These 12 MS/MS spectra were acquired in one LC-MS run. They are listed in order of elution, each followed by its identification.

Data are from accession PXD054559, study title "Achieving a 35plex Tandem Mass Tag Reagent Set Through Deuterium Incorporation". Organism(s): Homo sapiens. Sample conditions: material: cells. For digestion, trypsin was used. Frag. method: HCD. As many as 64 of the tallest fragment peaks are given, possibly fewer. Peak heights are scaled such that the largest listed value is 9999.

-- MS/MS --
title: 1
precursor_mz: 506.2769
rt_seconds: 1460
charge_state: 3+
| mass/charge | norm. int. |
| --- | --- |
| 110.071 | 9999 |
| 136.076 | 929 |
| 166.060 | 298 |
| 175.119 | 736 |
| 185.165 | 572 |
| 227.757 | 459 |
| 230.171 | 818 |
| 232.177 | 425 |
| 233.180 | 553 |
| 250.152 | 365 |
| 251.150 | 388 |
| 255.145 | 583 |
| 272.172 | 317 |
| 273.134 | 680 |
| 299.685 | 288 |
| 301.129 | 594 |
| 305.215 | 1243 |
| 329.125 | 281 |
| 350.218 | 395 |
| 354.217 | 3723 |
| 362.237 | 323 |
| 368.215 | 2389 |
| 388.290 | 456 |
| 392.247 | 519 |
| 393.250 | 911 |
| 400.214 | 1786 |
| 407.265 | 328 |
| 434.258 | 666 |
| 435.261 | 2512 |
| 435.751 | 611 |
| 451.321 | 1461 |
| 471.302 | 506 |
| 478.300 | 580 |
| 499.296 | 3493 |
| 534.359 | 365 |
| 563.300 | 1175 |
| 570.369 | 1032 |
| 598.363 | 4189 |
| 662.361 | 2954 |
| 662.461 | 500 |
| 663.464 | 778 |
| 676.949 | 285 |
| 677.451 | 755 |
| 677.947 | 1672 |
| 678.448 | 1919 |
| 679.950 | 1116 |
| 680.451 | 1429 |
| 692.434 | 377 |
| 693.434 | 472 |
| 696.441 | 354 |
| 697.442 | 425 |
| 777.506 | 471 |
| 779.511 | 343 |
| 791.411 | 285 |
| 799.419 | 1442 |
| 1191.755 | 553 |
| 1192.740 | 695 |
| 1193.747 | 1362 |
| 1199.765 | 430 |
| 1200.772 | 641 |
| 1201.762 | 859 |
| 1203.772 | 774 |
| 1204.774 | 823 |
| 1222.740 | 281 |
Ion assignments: y1 +K(+304.21) at 451.321 | y2 +M(+15.99) at 598.363 | y2 2+ at 299.685 | b1 +(+304.21)-E at 434.258 | b2 +E at 563.300 | b4 +VE at 791.411 | y2-CH4SO at 534.359 | whole tag at 305.215
Assignment: (+304.21)-EEVEQM(+15.99)K(+304.21)
Confidence: high, 98%
Runners-up: none close

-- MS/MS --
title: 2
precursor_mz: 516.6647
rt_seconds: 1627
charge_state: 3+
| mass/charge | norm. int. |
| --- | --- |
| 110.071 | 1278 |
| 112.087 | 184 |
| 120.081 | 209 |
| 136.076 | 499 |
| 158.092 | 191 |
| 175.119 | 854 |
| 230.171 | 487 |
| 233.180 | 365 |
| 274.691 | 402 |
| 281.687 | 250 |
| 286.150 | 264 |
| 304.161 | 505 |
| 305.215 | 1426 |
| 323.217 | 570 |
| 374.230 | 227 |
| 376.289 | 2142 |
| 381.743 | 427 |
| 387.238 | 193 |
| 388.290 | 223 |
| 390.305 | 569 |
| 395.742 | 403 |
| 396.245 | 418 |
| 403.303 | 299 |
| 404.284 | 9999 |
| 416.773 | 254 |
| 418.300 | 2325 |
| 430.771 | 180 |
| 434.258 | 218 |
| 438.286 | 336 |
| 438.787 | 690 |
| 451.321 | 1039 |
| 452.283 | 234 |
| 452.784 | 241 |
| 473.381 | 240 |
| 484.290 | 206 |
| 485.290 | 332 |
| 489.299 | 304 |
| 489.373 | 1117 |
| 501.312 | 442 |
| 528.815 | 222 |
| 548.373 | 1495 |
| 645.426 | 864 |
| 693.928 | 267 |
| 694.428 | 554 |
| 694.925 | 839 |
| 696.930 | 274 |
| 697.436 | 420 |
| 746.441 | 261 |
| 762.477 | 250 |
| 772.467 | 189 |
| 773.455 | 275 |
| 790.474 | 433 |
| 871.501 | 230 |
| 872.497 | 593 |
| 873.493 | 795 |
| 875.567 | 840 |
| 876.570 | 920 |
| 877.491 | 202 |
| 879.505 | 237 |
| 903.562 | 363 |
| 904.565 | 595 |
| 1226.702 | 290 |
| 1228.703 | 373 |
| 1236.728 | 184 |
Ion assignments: y1 +K(+304.21) at 451.321 | y2 +P at 548.373 | y2 2+ at 274.691 | y3 +P at 645.426 | y3 2+ at 323.217 | b4 at 790.474 | b4 2+ at 395.742 | b5 +I at 903.562 | b5 2+ at 452.283 | b4-H2O at 772.467 | b4-NH3 at 773.455 | a4 at 762.477 | a5 at 875.567 | R-NH3 immonium at 112.087 | whole tag at 305.215 | b5 2+ isotope at 452.784 | a5 isotope at 876.570
Assignment: (+304.21)-REVTIPPK(+304.21)
Confidence: fairly high, 90%
Runners-up: none close

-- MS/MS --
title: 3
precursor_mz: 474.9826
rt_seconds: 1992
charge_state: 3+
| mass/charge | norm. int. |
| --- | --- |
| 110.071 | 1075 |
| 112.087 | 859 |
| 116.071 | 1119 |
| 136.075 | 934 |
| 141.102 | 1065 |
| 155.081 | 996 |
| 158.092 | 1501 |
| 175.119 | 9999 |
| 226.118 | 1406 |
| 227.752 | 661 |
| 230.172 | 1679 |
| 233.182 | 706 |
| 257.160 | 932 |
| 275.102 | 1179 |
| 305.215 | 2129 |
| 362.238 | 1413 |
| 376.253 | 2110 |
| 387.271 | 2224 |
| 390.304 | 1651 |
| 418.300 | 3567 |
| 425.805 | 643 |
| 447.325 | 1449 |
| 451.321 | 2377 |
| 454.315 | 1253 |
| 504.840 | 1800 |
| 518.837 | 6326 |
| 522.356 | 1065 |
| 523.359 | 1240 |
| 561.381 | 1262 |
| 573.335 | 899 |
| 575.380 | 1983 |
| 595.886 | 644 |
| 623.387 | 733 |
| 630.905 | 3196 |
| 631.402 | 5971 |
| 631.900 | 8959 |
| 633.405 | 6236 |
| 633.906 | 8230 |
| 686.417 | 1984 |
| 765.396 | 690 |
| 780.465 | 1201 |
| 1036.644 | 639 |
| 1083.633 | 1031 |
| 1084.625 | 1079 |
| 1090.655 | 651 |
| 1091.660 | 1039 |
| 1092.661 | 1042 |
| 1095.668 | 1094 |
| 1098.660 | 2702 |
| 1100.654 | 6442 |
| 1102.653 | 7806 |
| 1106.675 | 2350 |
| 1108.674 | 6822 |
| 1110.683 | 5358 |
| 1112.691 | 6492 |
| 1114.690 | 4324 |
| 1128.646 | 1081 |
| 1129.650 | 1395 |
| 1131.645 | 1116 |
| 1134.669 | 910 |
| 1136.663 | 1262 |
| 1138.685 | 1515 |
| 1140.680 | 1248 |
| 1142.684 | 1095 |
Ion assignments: y1 +R at 175.119 | y3 +LV at 387.271 | y5 +GE at 573.335 | y6 +I at 686.417 | b2 2+ +(+304.21)-K(+304.21)I at 425.805 | b3 2+ +G at 454.315 | b4 2+ +E at 518.837 | b5 2+ +L at 575.380 | y1-NH3 at 158.092 | y2-NH3 at 257.160 | R-NH3 immonium at 112.087 | whole tag at 305.215
Assignment: (+304.21)-K(+304.21)IGELVR
Confidence: high, 98%
Runners-up: none close

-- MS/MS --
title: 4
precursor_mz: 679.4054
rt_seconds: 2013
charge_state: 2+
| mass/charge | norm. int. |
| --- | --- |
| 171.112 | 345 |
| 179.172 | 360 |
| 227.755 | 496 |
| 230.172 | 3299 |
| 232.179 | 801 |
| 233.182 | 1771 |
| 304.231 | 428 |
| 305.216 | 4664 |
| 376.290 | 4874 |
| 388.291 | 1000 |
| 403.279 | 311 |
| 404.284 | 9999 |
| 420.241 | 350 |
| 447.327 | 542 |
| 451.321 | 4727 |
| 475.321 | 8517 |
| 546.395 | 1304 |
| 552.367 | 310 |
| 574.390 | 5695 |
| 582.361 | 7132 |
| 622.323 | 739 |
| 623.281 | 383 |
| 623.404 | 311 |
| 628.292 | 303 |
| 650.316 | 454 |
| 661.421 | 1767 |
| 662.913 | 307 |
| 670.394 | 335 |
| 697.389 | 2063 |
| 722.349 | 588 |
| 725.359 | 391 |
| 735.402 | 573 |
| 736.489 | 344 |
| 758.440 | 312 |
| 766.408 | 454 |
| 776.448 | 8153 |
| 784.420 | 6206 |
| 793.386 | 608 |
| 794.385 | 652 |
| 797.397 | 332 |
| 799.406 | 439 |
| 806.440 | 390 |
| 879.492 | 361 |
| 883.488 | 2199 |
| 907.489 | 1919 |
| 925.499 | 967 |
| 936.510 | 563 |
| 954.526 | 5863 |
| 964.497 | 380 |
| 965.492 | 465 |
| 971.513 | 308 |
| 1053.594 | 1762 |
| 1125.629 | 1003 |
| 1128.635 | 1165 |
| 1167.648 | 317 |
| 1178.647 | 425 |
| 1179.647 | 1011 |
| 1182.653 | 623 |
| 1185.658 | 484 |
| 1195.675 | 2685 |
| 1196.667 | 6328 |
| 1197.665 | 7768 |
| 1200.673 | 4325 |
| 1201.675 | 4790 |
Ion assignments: y1 +K(+304.21) at 451.321 | y2 +M at 582.361 | y3 +D at 697.389 | y4 +S at 784.420 | y5 +V at 883.488 | y6 +A at 954.526 | b1 +(+304.21)-V at 404.284 | b2 +A at 475.321 | b3 +V at 574.390 | b4 +S at 661.421 | b5 +D at 776.448 | b6 +M at 907.489 | y4-H2O at 766.408 | y6-H2O at 936.510 | b5-H2O at 758.440 | a1 at 376.290 | a2 at 447.327 | a3 at 546.395 | a6 at 879.492 | precursor-H2O 2+ at 670.394 | internal-AV at 171.112 | whole tag at 305.216
Assignment: (+304.21)-VAVSDMK(+304.21)
Confidence: high, 99%
Runners-up: none close

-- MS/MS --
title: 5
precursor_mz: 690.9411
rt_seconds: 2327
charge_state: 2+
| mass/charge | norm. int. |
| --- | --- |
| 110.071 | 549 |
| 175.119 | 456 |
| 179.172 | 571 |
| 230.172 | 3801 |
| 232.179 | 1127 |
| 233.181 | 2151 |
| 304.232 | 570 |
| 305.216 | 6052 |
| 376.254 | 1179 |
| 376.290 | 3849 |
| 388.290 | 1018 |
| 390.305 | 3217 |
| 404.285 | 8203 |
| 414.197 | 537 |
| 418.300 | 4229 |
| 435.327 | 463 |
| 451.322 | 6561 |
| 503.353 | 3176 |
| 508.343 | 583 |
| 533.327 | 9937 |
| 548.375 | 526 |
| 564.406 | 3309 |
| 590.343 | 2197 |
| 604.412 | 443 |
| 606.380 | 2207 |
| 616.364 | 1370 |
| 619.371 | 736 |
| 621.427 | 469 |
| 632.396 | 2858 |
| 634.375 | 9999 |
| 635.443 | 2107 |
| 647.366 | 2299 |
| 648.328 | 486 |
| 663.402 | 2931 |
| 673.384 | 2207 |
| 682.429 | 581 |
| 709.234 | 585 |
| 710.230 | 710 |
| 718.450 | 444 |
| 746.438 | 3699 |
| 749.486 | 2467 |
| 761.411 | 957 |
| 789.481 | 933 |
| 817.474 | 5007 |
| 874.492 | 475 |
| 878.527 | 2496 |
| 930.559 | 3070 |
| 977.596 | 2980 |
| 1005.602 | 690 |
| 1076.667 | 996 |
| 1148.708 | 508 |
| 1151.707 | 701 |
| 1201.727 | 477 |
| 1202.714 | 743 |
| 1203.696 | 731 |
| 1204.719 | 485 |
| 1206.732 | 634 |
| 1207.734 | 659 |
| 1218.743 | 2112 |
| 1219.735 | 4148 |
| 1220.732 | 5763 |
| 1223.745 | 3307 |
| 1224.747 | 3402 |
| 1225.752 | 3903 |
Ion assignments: y1 +K(+304.21) at 451.322 | y2 +L at 564.406 | y3 +A at 635.443 | y4 +N at 749.486 | y5 +E at 878.527 | y6 +V at 977.596 | b1 +(+304.21)-V at 404.285 | b2 +V at 503.353 | b3 +E at 632.396 | b4 +N at 746.438 | b5 +A at 817.474 | b6 +L at 930.559 | a1 at 376.290 | a5 at 789.481 | precursor-NH3 2+ at 682.429 | internal-VENA at 414.197 | whole tag at 305.216
Assignment: (+304.21)-VVENALK(+304.21)
Confidence: high, 99%
Runners-up: none close

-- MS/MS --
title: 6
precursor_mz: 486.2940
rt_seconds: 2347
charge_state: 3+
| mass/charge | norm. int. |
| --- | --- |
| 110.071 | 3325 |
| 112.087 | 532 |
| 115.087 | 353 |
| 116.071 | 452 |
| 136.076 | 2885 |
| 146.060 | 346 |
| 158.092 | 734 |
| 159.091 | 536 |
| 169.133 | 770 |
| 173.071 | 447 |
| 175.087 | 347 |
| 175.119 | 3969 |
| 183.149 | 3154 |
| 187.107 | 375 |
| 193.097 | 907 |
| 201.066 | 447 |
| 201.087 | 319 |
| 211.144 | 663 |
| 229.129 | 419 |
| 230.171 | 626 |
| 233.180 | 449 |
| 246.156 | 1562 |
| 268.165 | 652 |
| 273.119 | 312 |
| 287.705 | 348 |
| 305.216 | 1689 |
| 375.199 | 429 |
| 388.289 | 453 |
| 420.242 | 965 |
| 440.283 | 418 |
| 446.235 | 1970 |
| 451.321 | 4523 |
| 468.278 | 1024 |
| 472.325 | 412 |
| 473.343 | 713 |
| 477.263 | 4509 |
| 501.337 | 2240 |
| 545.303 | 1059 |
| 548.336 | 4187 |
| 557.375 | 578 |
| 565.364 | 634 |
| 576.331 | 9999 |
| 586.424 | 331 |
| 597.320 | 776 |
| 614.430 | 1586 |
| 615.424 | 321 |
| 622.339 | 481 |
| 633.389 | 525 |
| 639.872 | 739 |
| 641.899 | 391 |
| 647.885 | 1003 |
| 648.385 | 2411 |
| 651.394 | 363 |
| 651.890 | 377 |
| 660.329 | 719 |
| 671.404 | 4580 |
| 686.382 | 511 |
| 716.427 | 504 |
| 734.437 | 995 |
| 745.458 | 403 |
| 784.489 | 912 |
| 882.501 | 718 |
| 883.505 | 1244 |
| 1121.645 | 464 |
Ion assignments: y1 +K(+304.21) at 451.321 | y3 +GY at 671.404 | y4 +I at 784.489 | b1 +(+304.21)-D at 420.242 | b2 +G at 477.263 | b3 +V at 576.331 | a3 at 548.336 | internal-PI-CO at 183.149 | internal-PI at 211.144 | internal-PIG at 268.165 | Y immonium at 136.076 | whole tag at 305.216
Assignment: (+304.21)-DGVPIGYK(+304.21)
Confidence: high, 99%
Runners-up: none close

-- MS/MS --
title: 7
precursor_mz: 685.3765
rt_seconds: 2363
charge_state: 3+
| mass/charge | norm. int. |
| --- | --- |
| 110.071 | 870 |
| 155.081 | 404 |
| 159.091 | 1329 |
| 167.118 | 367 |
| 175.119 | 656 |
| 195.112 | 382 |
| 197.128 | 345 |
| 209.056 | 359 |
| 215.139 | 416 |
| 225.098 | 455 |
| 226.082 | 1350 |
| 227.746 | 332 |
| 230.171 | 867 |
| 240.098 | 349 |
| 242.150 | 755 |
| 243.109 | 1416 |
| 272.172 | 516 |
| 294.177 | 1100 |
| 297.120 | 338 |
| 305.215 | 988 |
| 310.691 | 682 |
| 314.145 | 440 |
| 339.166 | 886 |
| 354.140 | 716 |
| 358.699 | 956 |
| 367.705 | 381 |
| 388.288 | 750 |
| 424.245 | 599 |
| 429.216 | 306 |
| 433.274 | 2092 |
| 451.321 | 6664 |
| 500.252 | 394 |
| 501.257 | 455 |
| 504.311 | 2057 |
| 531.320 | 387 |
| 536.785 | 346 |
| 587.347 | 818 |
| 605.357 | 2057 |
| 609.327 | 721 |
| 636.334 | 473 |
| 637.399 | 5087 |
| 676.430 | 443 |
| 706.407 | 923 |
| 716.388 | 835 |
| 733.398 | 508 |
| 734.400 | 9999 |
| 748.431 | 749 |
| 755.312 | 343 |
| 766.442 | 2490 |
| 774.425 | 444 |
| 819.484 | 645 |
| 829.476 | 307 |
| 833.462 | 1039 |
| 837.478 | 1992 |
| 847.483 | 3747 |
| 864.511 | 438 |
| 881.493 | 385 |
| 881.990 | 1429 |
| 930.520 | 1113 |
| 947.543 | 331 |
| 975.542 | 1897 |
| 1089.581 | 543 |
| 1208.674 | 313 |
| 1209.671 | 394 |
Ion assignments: y1 +K(+304.21) at 451.321 | y2 +W at 637.399 | y3 +E at 766.442 | y4 +A at 837.478 | b1 +(+304.21)-Q at 433.274 | b2 +A at 504.311 | b3 +T at 605.357 | b4 +E at 734.400 | b5 +L at 847.483 | b6 +Q at 975.542 | b7 +N at 1089.581 | y2-NH3 2+ at 310.691 | y3-H2O at 748.431 | b3-H2O at 587.347 | b4-H2O at 716.388 | b5-H2O at 829.476 | a4 at 706.407 | a5 at 819.484 | a6 at 947.543 | internal-LQ at 242.150 | internal-QN at 243.109 | internal-NQA at 314.145 | W immonium at 159.091 | whole tag at 305.215
Assignment: (+304.21)-QATELQNQAEWK(+304.21)
Confidence: high, 99%
Runners-up: none close

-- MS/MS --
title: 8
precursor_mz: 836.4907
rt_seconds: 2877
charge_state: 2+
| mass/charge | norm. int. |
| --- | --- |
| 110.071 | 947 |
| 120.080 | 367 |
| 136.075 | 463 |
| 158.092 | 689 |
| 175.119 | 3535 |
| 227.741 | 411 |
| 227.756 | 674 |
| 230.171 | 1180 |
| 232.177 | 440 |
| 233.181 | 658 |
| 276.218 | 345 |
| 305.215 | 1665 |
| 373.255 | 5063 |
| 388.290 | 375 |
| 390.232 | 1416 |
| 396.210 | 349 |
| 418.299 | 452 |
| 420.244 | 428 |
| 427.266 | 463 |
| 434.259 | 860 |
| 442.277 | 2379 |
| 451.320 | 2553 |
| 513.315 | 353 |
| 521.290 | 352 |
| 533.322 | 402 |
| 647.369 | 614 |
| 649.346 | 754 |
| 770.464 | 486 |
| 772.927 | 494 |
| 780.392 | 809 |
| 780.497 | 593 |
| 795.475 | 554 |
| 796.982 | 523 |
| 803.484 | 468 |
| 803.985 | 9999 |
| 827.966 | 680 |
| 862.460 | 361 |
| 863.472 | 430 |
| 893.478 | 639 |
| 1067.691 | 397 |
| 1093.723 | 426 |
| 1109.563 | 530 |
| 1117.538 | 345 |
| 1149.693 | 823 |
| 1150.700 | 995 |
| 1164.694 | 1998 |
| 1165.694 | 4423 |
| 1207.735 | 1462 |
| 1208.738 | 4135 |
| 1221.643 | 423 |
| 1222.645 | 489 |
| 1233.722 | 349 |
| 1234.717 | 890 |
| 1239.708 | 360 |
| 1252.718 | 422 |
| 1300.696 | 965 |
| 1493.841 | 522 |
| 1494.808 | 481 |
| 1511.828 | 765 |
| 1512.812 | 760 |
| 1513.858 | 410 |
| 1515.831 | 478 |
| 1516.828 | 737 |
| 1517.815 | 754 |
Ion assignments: y1 +K(+304.21) at 451.320 | b1 +(+304.21)-E at 434.259 | b2 +S at 521.290 | b3 +Q at 649.346 | b4 +M at 780.392 | b5 +L at 893.478 | b8 +TNL at 1221.643 | precursor-NH3 2+ at 827.966 | whole tag at 305.215 | b8 isotope at 1222.645
Assignment: (+304.21)-ESQMLTNLK(+304.21)
Confidence: fairly high, 90%
Runners-up: none close

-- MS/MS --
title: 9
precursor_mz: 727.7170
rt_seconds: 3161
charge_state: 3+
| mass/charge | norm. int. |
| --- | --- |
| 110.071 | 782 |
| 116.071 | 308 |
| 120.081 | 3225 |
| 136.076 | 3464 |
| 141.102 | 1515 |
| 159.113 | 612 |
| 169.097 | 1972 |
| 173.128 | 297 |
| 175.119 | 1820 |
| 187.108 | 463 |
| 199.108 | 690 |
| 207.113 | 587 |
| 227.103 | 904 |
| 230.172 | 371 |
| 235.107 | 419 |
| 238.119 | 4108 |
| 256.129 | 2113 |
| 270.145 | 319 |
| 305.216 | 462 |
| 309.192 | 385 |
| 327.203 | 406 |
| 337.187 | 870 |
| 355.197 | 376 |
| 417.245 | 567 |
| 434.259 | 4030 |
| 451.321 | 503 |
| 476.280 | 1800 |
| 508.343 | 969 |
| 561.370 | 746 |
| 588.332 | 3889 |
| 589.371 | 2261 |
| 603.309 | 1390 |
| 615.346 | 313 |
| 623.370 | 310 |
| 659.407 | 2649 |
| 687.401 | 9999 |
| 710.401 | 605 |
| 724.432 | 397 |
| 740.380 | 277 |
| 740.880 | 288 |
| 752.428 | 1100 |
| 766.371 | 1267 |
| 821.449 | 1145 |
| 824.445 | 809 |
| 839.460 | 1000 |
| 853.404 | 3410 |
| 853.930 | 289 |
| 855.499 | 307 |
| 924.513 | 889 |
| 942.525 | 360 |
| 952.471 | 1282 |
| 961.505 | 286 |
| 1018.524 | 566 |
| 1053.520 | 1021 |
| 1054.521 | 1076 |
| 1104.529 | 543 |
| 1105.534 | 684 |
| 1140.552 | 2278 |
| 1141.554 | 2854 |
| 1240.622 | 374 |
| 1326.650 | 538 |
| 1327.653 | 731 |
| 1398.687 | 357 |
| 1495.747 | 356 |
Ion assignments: y1 +R at 175.119 | y3 +LE at 417.245 | y5 +GE at 603.309 | y6 +Y at 766.371 | y7 +S at 853.404 | y8 +V at 952.471 | y9 +T at 1053.520 | y10 +S at 1140.552 | y12 +SV at 1326.650 | b1 +(+304.21)-E at 434.259 | b3 +PG at 588.332 | b4 +V at 687.401 | b7 +PAS at 942.525 | b7-H2O at 924.513 | a4 at 659.407 | internal-PA-CO at 141.102 | internal-SV-CO at 159.113 | internal-PA at 169.097 | internal-SV at 187.108 | internal-PAS-H2O at 238.119 | internal-PAS at 256.129 | internal-VPAS at 355.197 | Y immonium at 136.076 | whole tag at 305.216 | y9 isotope at 1054.521 | y10 isotope at 1141.554 | y12 isotope at 1327.653
Assignment: (+304.21)-EPGVPASVSTVSYGELER
Confidence: high, 99%
Runners-up: none close

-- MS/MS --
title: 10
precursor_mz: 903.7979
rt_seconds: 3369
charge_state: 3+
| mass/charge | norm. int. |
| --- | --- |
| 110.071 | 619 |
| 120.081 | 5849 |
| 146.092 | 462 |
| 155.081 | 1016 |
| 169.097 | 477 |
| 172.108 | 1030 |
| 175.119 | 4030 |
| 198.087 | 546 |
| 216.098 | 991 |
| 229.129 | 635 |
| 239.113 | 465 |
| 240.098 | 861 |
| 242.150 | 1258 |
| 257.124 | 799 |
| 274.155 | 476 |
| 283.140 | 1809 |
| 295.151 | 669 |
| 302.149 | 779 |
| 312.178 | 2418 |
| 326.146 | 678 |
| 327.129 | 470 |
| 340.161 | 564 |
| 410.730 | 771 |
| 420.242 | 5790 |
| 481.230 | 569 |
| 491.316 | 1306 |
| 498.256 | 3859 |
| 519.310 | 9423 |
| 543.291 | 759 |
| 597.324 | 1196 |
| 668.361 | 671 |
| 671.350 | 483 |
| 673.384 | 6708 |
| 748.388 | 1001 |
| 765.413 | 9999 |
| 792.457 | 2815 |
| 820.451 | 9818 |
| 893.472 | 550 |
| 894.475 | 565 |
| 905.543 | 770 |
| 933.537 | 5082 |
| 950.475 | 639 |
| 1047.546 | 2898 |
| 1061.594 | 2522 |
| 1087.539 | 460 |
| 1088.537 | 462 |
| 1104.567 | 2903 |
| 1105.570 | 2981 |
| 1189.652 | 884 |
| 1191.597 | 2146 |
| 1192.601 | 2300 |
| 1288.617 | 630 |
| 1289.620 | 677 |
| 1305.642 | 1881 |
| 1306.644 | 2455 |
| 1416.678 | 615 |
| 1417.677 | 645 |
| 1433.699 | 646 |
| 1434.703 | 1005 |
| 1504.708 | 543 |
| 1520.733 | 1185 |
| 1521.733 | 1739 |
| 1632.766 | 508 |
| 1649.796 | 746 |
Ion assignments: y1 +R at 175.119 | y2 +H at 312.178 | y3 +W at 498.256 | y4 +V at 597.324 | y5 +A at 668.361 | y6 +P at 765.413 | y7 +Q at 893.472 | y9 +PG at 1047.546 | y10 +G at 1104.567 | y11 +S at 1191.597 | y12 +N at 1305.642 | y13 +Q at 1433.699 | y14 +S at 1520.733 | b1 +(+304.21)-D at 420.242 | b2 +V at 519.310 | b4 +PG at 673.384 | b5 +F at 820.451 | b6 +L at 933.537 | b7 +Q at 1061.594 | b8 +Q at 1189.652 | y2-NH3 at 295.151 | y3-NH3 at 481.230 | y6-NH3 at 748.388 | y10-NH3 at 1087.539 | y12-NH3 at 1288.617 | y13-NH3 at 1416.678 | a2 at 491.316 | a5 at 792.457 | a6 at 905.543 | internal-PG at 155.081 | internal-PA at 169.097 | internal-QS-H2O at 198.087 | internal-QS at 216.098 | internal-QQ-CO at 229.129 | internal-LQ at 242.150 | internal-QQ at 257.124 | internal-PGQ at 283.140 | internal-PGF at 302.149 | internal-GPGQ at 340.161 | internal-PGFLQ at 543.291 | internal-PGFLQQ at 671.350 | H immonium at 110.071 | F immonium at 120.081 | y7 isotope at 894.475 | y10-NH3 isotope at 1088.537 | y10 isotope at 1105.570 | y11 isotope at 1192.601 | y12-NH3 isotope at 1289.620 | y12 isotope at 1306.644 | y13-NH3 isotope at 1417.677 | y13 isotope at 1434.703 | y14 isotope at 1521.733
Assignment: (+304.21)-DVPGFLQQSQNSGPGQPAVWHR
Confidence: high, 99%
Runners-up: none close

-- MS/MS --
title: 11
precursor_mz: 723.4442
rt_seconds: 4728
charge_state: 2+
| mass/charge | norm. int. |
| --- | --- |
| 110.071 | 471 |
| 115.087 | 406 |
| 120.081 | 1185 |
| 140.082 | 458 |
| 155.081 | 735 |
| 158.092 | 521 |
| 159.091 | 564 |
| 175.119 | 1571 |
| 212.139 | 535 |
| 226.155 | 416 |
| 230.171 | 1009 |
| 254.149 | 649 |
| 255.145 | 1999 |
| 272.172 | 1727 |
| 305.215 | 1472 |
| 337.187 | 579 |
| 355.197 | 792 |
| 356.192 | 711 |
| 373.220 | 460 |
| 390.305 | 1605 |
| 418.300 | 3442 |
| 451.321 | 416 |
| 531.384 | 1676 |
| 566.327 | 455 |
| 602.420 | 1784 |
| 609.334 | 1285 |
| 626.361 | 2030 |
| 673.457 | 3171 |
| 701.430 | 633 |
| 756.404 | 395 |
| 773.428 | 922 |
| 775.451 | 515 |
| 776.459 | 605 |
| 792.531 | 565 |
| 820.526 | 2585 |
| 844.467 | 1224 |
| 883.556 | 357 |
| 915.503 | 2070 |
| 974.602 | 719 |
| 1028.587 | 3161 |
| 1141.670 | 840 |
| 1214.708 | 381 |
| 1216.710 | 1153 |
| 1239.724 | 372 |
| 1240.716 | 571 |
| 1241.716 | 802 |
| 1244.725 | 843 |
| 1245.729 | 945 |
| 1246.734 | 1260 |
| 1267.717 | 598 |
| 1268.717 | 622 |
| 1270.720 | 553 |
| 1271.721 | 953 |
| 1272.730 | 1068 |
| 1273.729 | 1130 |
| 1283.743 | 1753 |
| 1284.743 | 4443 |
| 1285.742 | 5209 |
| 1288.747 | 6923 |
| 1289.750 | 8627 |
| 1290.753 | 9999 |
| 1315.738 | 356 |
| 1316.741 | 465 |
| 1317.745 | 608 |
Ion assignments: y1 +R at 175.119 | y2 +P at 272.172 | y3 +T at 373.220 | y6 +PGV at 626.361 | y7 +F at 773.428 | y8 +A at 844.467 | y9 +A at 915.503 | y10 +L at 1028.587 | b1 +(+304.21)-L at 418.300 | b2 +L at 531.384 | b3 +A at 602.420 | b4 +A at 673.457 | b5 +F at 820.526 | b7 +PG at 974.602 | y1-NH3 at 158.092 | y2-NH3 at 255.145 | y3-NH3 at 356.192 | y6-NH3 at 609.334 | y7-NH3 at 756.404 | a1 at 390.305 | a5 at 792.531 | internal-PGV at 254.149 | internal-PGVT at 355.197 | F immonium at 120.081 | whole tag at 305.215
Assignment: (+304.21)-LLAAFPGVTPR
Confidence: high, 99%
Runners-up: none close

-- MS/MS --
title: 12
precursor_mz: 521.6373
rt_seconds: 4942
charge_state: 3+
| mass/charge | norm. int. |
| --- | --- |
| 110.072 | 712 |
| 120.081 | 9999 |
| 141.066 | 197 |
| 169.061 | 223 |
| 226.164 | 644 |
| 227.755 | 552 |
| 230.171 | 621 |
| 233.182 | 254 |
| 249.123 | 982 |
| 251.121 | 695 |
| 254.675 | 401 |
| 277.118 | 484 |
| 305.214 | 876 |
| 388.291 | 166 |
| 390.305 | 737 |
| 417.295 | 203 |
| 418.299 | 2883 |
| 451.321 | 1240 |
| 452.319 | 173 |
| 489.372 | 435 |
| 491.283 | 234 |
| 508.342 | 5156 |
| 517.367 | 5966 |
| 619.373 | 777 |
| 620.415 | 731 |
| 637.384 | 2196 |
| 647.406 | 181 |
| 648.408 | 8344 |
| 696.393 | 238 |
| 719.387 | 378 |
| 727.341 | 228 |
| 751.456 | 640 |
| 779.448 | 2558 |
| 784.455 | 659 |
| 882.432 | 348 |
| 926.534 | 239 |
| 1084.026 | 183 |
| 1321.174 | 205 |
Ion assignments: y1 +K(+304.21) at 451.321 | y1 2+ at 226.164 | y2 +G at 508.342 | y2 2+ at 254.675 | y3 +E at 637.384 | y4 +F at 784.455 | b1 +(+304.21)-L at 418.299 | b2 +V at 517.367 | b3 +M at 648.408 | b4 +M at 779.448 | y3-H2O at 619.373 | a1 at 390.305 | a2 at 489.372 | a3 at 620.415 | a4 at 751.456 | internal-FE-CO at 249.123 | internal-FE at 277.118 | F immonium at 120.081 | whole tag at 305.214
Assignment: (+304.21)-LVMMFEGK(+304.21)
Confidence: high, 99%
Runners-up: none close